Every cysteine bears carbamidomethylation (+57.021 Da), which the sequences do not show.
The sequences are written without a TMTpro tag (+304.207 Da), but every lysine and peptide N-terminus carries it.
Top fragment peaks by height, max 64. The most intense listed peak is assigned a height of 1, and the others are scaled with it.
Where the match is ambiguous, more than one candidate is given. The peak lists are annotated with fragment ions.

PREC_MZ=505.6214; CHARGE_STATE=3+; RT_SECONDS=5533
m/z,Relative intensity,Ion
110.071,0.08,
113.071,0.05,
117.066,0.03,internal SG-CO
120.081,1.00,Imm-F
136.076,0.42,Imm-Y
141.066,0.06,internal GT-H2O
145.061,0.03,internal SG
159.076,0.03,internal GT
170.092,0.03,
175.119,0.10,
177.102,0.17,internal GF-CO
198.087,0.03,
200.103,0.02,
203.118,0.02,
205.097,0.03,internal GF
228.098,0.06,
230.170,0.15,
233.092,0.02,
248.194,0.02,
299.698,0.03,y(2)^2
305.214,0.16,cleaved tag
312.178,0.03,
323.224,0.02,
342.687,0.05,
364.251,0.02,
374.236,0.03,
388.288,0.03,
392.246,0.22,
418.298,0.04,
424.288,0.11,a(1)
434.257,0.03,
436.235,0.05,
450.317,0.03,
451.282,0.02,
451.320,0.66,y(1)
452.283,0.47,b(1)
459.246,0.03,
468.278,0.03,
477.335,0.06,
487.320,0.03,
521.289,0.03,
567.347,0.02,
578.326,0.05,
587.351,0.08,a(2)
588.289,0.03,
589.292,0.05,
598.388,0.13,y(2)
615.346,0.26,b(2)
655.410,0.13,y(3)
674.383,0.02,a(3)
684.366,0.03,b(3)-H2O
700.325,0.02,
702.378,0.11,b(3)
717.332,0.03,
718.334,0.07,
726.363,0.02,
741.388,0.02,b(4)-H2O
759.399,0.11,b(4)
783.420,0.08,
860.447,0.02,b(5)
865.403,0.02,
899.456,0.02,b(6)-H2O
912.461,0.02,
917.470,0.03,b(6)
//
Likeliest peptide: FYSGTGFK
ID confidence: 99%
Could also be: nothing close
Chemical formula: C60[13C]14H109N11[15N]4O18
Monoisotopic mass: 1513.8426 Da
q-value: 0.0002
Organism: Homo sapiens

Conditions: Sample species: Homo sapiens. Proteins were subjected to digestion with trypsin. For these measurements the instrument was Orbitrap Exploris 480 and fragmentation was done by HCD.